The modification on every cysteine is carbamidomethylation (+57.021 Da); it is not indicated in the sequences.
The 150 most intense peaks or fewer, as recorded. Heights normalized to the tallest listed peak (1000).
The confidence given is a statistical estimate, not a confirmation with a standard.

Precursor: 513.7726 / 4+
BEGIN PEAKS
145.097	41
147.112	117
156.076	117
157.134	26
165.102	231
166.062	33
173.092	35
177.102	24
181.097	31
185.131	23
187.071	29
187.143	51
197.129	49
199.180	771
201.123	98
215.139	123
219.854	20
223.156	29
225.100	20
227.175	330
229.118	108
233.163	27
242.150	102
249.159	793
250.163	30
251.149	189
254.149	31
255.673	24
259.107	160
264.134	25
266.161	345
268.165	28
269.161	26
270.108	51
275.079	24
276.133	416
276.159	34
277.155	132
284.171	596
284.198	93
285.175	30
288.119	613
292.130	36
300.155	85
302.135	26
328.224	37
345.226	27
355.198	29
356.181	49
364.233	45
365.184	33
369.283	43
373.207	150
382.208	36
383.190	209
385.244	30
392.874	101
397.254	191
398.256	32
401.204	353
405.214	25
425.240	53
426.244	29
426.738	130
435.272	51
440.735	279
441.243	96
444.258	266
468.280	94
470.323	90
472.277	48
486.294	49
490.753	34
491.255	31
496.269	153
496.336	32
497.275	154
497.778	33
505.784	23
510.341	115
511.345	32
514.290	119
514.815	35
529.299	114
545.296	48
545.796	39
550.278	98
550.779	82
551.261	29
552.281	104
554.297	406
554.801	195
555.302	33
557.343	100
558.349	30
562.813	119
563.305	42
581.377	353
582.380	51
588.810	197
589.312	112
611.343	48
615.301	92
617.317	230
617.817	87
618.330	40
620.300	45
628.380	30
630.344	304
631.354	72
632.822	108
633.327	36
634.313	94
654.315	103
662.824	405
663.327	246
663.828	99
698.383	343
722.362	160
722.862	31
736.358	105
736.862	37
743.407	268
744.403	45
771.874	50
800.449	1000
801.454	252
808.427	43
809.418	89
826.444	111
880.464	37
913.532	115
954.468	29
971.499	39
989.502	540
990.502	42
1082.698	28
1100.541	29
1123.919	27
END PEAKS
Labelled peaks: 147.11 = y(1)+ | 284.17 = y(2)+ | 397.25 = y(3)+ | 510.34 = y(4)+ | 255.67 = y(4)++ | 581.38 = y(5)+ | 444.26 = b(4)+ | 557.34 = b(5)+ | 628.38 = b(6)+ | 743.41 = b(7)+ | 880.46 = b(8)+ | 440.74 = b(8)++ | 497.28 = b(9)++ | 554.30 = b(10)++ | 634.31 = b(11)++ | 662.82 = b(12)++ | 736.36 = b(13)++ | 771.87 = b(14)++ | 266.16 = y(2)-H2O+ | 611.34 = b(6)-NH3+ | 545.30 = b(10)-H2O++ | 654.32 = b(12)-NH3++ | 276.13 = GFA internal | 300.16 = IAD internal | 364.23 = LIH internal | 373.21 = TSIA internal | 435.27 = ALIH internal | 285.18 = y(2)+ M+1 | 398.26 = y(3)+ M+1 | 497.78 = b(9)++ M+1 | 511.35 = y(4)+ M+1 | 545.80 = b(10)-H2O++ M+1 | 554.80 = b(10)++ M+1 | 555.30 = b(10)++ M+2 | 558.35 = b(5)+ M+1 | 582.38 = y(5)+ M+1 | 663.33 = b(12)++ M+1 | 663.83 = b(12)++ M+2 | 736.86 = b(13)++ M+1
Putative peptide: RVTSIADHLNCGFALIHK (0.90)
Modified residues: only the fixed ones
Elemental formula: C90H146N28O25S
Calculated monoisotopic mass: 2051.0735 Da
Intensity explained: 33%
Cleavages seen: 14 of 17
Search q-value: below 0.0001
Neutral mass: 2051.061 Da
Residues whose order the peaks leave open: R1-S4

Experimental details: The sample under study is from Nematostella vectensis. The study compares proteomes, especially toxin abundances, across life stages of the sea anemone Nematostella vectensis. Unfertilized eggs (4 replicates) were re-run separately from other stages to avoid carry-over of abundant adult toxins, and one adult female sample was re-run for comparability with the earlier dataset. Peptides were produced with trypsin as the protease. Peptides were fragmented with HCD and the spectra were recorded on Q Exactive.